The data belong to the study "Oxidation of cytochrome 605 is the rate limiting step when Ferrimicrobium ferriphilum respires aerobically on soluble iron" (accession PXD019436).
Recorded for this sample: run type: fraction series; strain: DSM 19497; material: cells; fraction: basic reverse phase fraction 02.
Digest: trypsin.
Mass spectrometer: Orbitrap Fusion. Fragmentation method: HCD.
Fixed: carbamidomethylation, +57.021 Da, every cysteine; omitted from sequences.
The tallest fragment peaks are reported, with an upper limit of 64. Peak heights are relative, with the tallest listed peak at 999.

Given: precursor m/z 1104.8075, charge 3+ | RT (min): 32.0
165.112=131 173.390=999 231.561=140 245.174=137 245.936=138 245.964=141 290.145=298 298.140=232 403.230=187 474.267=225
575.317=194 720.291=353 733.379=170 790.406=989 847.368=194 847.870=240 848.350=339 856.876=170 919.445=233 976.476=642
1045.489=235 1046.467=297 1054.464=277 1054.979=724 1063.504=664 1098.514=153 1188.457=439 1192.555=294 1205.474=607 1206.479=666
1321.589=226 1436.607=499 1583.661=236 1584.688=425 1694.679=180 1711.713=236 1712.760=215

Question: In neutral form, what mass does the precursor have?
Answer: 3311.401 Da, obtained as 3 × (m/z − 1.00728).

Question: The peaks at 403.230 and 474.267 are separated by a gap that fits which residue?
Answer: The observed gap, 71.037, agrees with the residue mass of alanine (A), 71.037.

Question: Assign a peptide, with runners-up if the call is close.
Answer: AEADSM[Oxidation]VQNNEPAEVQFDEESGEGGTTAIDR (99%)

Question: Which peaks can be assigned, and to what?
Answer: y2 (290.145); internal EPA (298.140); y3 (403.230); y4 (474.267); y5 (575.317); b7 (720.291); y7 (733.379); y8 (790.406); y16-H2O^2 (847.368); y16-NH3^2 (847.870); b8 (848.350); y9 (919.445); y10 (976.476); y11-H2O (1045.489); y11-NH3 (1046.467); y20^2 (1054.464); y11 (1063.504); b11-NH3 (1188.457); y12 (1192.555); b11 (1205.474); b11 isotope (1206.479); y13 (1321.589); y14 (1436.607); y15 (1583.661); y16 (1711.713)

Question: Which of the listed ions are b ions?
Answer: b7, b8 and b11.

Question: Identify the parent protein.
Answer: General stress protein 16O (yocK, A0A0D8FU18), residues 58 to 88.

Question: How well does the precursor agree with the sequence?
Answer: The theoretical value, m/z 1104.8075, yields a relative error of 0.0 ppm.